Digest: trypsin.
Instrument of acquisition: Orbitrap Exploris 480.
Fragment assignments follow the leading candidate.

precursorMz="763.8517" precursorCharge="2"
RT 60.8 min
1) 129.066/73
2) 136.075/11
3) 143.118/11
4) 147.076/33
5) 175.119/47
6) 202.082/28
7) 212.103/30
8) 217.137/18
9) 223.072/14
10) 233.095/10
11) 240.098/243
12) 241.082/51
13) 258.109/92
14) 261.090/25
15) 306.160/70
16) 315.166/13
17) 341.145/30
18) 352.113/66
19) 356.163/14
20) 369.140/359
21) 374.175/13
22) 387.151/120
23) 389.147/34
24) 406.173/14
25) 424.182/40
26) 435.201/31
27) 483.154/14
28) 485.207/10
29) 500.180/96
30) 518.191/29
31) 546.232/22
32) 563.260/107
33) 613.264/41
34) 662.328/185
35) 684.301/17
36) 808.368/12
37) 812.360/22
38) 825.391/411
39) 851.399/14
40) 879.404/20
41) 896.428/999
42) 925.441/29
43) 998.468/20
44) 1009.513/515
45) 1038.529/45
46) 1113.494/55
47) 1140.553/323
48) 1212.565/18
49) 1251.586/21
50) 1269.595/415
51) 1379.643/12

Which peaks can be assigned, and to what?
175.119: y(1) +R, 306.160: y(2) +M, 435.201: y(3) +E, 563.260: y(4) +Q, 662.328: y(5) +V, 825.391: y(6) +Y, 896.428: y(7) +A, 1009.513: y(8) +I, 1140.553: y(9) +M, 1269.595: y(10) +E, 258.109: b(2) +EQ, 387.151: b(3) +E, 518.191: b(4) +M, 546.232: y(4)-NH3, 808.368: y(6)-NH3, 879.404: y(7)-NH3, 1251.586: y(10)-H2O, 1379.643: y(11)-H2O, 240.098: b(2)-H2O, 241.082: b(2)-NH3, 369.140: b(3)-H2O, 500.180: b(4)-H2O, 613.264: b(5)-H2O, 684.301: b(6)-H2O, 233.095: int. EM-CO, 261.090: int. EM, 356.163: int. EMI-H2O, 374.175: int. EMI, 389.147: int. QEM, 136.075: imm(Y)

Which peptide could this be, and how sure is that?
EQEMIAYVQEMR
Probability correct: 0.99